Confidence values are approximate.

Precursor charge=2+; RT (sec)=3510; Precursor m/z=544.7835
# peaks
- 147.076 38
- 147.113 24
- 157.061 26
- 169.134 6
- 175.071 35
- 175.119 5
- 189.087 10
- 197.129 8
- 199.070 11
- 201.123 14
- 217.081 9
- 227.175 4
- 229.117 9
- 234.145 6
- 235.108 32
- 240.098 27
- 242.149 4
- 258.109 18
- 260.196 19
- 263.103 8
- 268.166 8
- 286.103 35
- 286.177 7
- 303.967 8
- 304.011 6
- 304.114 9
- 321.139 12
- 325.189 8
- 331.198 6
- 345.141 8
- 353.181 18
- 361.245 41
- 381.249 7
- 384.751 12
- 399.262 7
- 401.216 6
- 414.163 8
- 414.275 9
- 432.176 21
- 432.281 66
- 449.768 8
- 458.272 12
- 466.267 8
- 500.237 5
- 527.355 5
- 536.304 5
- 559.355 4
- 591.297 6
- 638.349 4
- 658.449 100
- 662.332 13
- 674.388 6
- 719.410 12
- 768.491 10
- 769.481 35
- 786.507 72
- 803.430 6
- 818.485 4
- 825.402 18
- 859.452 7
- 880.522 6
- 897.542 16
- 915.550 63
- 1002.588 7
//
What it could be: {"EGVEDALSIR": "90%"}
PTMs: none
Molecular formula: C45H77N13O18
Theoretical neutral mass: 1087.5510 Da
Explained intensity: 2%
Protein match: Leucine-rich repeat flightless-interacting protein 2 (LRRFIP2, A0A3Q1ND84)
Taxon: Bos taurus
Precursor neutral mass: 1087.552 Da
Order not shown by the fragments: E1-V3, A6-I9
Ions assigned:
803.430	y7
674.388	y6
175.119	y1
559.355	y5
Apparently also in the isolation window: SSEQILATLK, 2+, precursor 545.31. Ions: y1 147.113, b2 175.071, y2 260.196, b3 304.114, y3 361.245, y4 432.281, y6 658.449, y7 786.507, y8 915.550, y9 1002.588

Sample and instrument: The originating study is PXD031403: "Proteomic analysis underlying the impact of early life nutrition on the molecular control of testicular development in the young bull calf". Sample origin: Bos taurus. The sample: material: testes parenchyma. Digestion was done with trypsin. Note that the data were acquired on Q Exactive with HCD fragmentation.